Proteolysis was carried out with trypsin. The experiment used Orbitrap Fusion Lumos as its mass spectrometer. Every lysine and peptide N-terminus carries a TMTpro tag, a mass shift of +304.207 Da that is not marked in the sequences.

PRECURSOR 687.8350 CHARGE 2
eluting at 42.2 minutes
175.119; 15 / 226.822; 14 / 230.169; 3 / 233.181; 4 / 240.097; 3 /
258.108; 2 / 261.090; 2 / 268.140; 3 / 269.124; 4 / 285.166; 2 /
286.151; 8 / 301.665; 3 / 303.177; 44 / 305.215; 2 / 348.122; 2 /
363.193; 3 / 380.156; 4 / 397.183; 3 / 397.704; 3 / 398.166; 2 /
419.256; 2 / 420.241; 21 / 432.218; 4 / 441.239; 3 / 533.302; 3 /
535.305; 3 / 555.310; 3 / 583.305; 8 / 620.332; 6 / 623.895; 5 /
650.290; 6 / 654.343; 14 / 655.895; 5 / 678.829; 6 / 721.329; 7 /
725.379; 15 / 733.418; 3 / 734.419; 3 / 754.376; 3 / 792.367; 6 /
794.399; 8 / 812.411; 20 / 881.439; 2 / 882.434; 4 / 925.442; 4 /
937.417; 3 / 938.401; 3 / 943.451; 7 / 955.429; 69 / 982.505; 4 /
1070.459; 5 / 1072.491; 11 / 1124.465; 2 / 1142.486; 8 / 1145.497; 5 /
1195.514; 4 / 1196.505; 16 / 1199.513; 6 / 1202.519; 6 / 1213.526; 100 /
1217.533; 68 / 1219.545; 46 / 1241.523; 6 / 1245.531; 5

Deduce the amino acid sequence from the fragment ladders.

The precursor's neutral mass is 1373.655 Da, given m/z 687.8350 and charge 2+.

Series: y; read from: C-terminus; start: water plus a proton (19.018):
y1 175.119: +156.101 = R
y2 303.177: +128.058 = Q
y3 432.218: +129.041 = E
y5 650.290: +218.072 = possibly A + M(+15.99), or M + S (order not shown)
y6 721.329: +71.039 = A
y7 792.367: +71.038 = A
y8 955.429: +163.062 = Y
Subtracting the last y ion from MH+: 419.23 = D with the terminal +304.21

b fragments, read from the N-terminus, starting with one proton (1.007):
b1 420.241: +419.234 = D with the terminal +304.21
b2 583.305: +163.064 = Y
b3 654.343: +71.038 = A
b4 725.379: +71.036 = A
b5 812.411: +87.032 = S
b6 943.451: +131.040 = M
b7 1072.491: +129.040 = E
The whole peptide (MH+ - H2O) lies 284.16 above the last b ion, matching possibly Q + R (order not shown)

With a calculated mass of 1373.657 Da, DYAASMEQR is the matched peptide.

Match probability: 99%
Annotated peaks: 955.43 y8; 303.18 y2; 420.24 b1; 812.41 b5; 175.12 y1; 725.38 b4; 654.34 b3; 1072.49 b7; 286.15 y2-NH3; 794.40 b5-H2O; 583.31 b2; 943.45 b6; 721.33 y6; 792.37 y7; 650.29 y5; 678.83 prec-H2O^2+; 925.44 b6-H2O; 432.22 y3; 555.31 a2; 938.40 y8-NH3; 937.42 y8-H2O; 240.10 int EQ-H2O; 305.22 whole tag; 261.09 int ME; 348.12 int SME; 258.11 int EQ; 285.17 y2-H2O